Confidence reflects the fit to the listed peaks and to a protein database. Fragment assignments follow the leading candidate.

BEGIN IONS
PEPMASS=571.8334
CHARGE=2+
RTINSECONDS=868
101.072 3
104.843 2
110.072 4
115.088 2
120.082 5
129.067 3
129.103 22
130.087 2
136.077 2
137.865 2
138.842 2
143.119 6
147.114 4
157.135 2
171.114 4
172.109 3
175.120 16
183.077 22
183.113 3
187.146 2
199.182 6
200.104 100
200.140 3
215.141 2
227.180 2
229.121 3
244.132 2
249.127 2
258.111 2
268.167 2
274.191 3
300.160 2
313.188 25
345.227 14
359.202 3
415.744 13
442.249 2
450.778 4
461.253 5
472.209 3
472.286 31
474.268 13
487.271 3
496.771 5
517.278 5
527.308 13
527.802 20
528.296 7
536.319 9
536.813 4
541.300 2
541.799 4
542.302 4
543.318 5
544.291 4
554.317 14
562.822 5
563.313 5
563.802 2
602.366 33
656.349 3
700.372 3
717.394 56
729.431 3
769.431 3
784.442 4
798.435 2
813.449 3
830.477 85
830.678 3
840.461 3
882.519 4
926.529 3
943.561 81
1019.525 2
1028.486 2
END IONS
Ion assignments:
y1 175.120
y3 345.227
y4 474.268
y5 602.366
y6 717.394
y6++ 359.202
y7 830.477
y7++ 415.744
y8 943.561
y8++ 472.286
y9++ 536.319
b2 200.104
b3 313.188
b5 541.300
b7 798.435
y6-NH3 700.372
y7-NH3 813.449
y8-NH3 926.529
y9-H2O++ 527.308
y9-NH3++ 527.802
b2-NH3 183.077
a2 172.109
prec-H2O++ 562.822
prec-NH3++ 563.313
GI-CO internal 143.119
GI internal 171.114
LD internal 229.121
DK internal 244.132
EGI internal 300.160
imm Q 101.072
ID: AQILDKEGIR (99%)
Modified residues: none | Chemical formula: C49H87N15O16 | Monoisotopic mass: 1141.6455 Da | Error: +5.9 ppm | Share of listed intensity explained: 77% | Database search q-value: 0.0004

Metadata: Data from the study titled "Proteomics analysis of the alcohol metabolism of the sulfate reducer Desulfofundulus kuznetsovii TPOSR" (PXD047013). The sample originates from Desulfofundulus sp. TPOSR. Experimental condition: strain: TPOSR (DSM 110707); genome: GCF_011393055.1; material: cells; treatment: methanol (20 mM) as electron donor; time: mid-exponential phase. The digestion used trypsin. Instrument and fragmentation method: Orbitrap Exploris 480, HCD.